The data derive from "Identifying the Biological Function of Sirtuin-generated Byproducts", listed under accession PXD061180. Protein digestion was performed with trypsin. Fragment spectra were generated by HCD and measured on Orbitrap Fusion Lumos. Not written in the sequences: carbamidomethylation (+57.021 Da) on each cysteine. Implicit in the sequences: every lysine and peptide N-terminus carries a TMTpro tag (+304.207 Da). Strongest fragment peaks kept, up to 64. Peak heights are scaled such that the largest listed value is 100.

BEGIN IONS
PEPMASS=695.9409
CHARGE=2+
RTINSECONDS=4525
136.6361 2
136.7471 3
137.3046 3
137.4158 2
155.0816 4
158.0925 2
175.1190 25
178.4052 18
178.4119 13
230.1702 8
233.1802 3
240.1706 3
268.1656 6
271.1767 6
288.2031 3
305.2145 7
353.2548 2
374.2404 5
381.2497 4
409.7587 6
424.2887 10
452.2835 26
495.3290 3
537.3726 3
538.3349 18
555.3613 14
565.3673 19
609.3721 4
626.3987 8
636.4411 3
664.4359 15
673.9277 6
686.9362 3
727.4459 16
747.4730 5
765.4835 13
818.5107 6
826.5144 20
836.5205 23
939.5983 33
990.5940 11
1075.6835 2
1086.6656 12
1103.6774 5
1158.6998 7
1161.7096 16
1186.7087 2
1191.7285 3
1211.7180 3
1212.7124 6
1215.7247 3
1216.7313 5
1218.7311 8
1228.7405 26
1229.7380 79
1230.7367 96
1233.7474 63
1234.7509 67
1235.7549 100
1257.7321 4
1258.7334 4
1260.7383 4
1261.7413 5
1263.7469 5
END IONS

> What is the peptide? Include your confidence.
FLVTAPGIIR [secure, 99%]

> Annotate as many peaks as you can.
175.1190  y1
288.2031  y2
555.3613  y5
626.3987  y6
727.4459  y7
826.5144  y8
939.5983  y9
452.2835  b1
565.3673  b2
664.4359  b3
765.4835  b4
836.5205  b5
990.5940  b7
1103.6774  b8
158.0925  y1-NH3
271.1767  y2-NH3
538.3349  y5-NH3
609.3721  y6-NH3
747.4730  b4-H2O
818.5107  b5-H2O
424.2887  a1
537.3726  a2
636.4411  a3
1075.6835  a8
686.9362  precursor-H2O++
268.1656  int. PGI
381.2497  int. PGII
305.2145  cleaved tag